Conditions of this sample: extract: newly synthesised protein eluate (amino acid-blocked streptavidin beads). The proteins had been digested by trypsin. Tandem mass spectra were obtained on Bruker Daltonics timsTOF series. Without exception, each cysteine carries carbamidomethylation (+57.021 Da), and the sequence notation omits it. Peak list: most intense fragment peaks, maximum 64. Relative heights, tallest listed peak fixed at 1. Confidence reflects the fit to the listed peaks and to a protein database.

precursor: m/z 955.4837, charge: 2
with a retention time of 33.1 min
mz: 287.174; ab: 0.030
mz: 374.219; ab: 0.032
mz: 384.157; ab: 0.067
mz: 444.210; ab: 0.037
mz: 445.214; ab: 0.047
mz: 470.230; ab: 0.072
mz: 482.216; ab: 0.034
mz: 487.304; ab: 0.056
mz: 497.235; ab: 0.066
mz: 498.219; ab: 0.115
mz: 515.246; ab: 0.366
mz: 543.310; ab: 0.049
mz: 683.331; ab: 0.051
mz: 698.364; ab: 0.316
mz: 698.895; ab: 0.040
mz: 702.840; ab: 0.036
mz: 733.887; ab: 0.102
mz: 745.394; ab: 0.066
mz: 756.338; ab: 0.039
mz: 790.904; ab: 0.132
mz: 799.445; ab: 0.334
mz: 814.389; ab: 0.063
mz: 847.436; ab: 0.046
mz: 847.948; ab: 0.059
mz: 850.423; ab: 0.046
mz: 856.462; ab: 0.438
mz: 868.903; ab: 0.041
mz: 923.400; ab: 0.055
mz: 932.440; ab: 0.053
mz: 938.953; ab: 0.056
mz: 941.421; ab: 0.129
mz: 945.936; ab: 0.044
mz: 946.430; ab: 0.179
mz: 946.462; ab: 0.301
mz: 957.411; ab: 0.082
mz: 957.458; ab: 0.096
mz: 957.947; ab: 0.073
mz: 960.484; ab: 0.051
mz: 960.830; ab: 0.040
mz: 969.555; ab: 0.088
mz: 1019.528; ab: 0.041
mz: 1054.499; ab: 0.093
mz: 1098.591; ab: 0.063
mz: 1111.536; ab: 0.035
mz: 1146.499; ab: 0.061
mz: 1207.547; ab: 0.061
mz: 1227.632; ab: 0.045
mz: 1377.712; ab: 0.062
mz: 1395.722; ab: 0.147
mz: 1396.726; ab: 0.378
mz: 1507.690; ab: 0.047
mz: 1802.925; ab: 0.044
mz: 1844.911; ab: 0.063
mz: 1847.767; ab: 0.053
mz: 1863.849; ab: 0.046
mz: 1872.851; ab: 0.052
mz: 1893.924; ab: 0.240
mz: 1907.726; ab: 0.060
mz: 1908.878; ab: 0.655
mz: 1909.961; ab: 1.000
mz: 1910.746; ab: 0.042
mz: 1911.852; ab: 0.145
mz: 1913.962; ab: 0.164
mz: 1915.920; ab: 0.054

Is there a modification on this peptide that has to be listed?
No.

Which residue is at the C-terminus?
Arginine (R).

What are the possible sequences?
{"DTINAPAEELGPSQLAQR": "very strong, 99%"}

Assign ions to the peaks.
y3 at 374.219, b4 at 444.210, y4 at 487.304, b5-H2O at 497.235, b5-NH3 at 498.219, b5 at 515.246, b7 at 683.331, y13++ at 698.364, y14++ at 733.887, y15++ at 790.904, y7 at 799.445, y16++ at 847.436, y8 at 856.462, b9-H2O at 923.400, b9 at 941.421, y9 at 969.555, b10 at 1054.499, y10 at 1098.591, b11 at 1111.536, y11 at 1227.632, y13-H2O at 1377.712, y13 at 1395.722, parent at 1909.961